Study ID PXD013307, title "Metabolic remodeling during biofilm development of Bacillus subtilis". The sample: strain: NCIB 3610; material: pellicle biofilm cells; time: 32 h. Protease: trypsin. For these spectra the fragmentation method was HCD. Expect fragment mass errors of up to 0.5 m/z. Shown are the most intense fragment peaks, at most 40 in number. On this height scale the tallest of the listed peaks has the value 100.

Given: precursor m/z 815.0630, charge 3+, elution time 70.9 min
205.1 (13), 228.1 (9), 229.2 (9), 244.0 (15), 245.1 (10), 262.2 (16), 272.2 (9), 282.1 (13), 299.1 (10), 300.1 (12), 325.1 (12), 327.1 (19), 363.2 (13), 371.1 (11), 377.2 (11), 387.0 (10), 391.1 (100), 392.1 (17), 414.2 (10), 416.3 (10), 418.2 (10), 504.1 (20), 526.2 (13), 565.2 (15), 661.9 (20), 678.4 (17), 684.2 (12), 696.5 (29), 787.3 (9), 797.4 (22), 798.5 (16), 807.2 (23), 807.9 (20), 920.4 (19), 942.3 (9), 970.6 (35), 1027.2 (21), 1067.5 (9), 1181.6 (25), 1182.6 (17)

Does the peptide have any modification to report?
Yes. What should be reported: oxidation on M1.

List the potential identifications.
M[+15.9949]GWLGDFNDPINFLELFRDK, 99%

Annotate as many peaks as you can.
b3+ 391.1; y16++ 970.6; y11++ 696.5; y9+ 1181.6; y6+ 807.2; y17++ 1027.2; b4+ 504.1; y7+ 920.4; b3+ isotope 392.1; y5+ 678.4; y9+ isotope 1182.6; y2+ 262.2; y2-H2O+ 244.0; y4+ 565.2; b2+ 205.1; a3+ 363.2; y3+ 418.2; y8+ 1067.5; y15++ 942.3

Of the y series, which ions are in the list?
y2, y3, y4, y5, y6, y7, y8, y9, y11, y15, y16 and y17.